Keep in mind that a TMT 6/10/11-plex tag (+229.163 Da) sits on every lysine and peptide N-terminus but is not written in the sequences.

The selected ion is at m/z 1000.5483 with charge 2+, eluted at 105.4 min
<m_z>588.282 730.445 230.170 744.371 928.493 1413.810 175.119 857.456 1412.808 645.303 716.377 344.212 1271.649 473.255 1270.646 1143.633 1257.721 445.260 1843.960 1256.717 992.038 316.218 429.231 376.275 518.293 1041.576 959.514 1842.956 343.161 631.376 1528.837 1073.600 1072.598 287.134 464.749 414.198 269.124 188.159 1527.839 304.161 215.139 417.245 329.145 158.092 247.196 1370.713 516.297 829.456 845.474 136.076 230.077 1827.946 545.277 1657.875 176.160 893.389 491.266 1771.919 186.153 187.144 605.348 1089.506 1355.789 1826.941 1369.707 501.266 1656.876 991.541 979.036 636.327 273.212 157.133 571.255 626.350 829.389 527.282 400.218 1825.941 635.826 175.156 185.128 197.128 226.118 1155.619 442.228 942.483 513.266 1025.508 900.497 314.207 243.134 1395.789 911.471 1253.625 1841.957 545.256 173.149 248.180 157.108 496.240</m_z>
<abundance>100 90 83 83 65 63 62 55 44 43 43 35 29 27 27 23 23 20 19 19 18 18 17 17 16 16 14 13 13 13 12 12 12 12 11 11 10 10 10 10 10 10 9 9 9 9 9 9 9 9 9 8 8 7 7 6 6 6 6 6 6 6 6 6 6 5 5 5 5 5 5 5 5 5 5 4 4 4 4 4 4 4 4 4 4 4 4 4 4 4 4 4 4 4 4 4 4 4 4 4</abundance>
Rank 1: NEDGVLAINDVITLER
Confidence in the match: almost certain
Other possibilities: n/a
Elemental formula: C83[13C]4H147N22[15N]O30
Precursor error: +1.6 ppm
Share of listed intensity explained: 84%
Bonds covered: 15 of 15
Measured neutral mass: 1999.082 Da
Identified fragments: 157.108 = y1-H2O, 157.133 = LA-CO internal, 158.092 = y1-NH3, 175.119 = y1, 185.128 = LA internal, 187.144 = IT-CO internal, 197.128 = IT-H2O internal, 215.139 = IT internal, 230.077 = ND internal, 230.170 = whole tag, 243.134 = LE internal, 287.134 = y2-NH3, 304.161 = y2, 314.207 = VIT internal, 316.218 = a1, 329.145 = NDV internal, 343.161 = IND internal, 344.212 = b1, 400.218 = y3-NH3, 414.198 = AIND internal, 417.245 = y3, 429.231 = DVIT internal, 442.228 = INDV internal, 445.260 = a2, 473.255 = b2, 501.266 = y4-NH3, 518.293 = y4, 571.255 = b3-NH3, 588.282 = b3, 631.376 = y5, 645.303 = b4, 716.377 = a5, 730.445 = y6, 744.371 = b5, 829.456 = a6, 845.474 = y7, 857.456 = b6, 900.497 = a7, 911.471 = b7-NH3, 928.493 = b7, 942.483 = y8-NH3, 959.514 = y8, 991.541 = parent-H2O++, 992.038 = parent-NH3++, 1041.576 = b8, 1072.598 = y9, 1073.600 = y9 isotope, 1143.633 = y10, 1155.619 = b9, 1253.625 = b10-NH3, 1256.717 = y11, 1257.721 = y11 isotope, 1270.646 = b10, 1271.649 = b10 isotope, 1355.789 = y12, 1369.707 = b11, 1370.713 = b11 isotope, 1395.789 = y13-NH3, 1412.808 = y13, 1413.810 = y13 isotope, 1527.839 = y14, 1528.837 = y14 isotope, 1656.876 = y15, 1657.875 = y15 isotope

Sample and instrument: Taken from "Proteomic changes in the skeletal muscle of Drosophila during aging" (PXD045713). The origin of the sample is Drosophila melanogaster. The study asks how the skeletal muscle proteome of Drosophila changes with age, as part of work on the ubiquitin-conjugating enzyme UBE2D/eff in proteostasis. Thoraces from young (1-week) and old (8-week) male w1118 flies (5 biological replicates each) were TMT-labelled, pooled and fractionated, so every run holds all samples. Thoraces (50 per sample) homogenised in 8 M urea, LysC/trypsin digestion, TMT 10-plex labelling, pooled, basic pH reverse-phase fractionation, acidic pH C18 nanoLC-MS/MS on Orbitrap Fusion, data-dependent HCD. The protease used was trypsin. How were the spectra acquired? On Orbitrap Fusion, using HCD.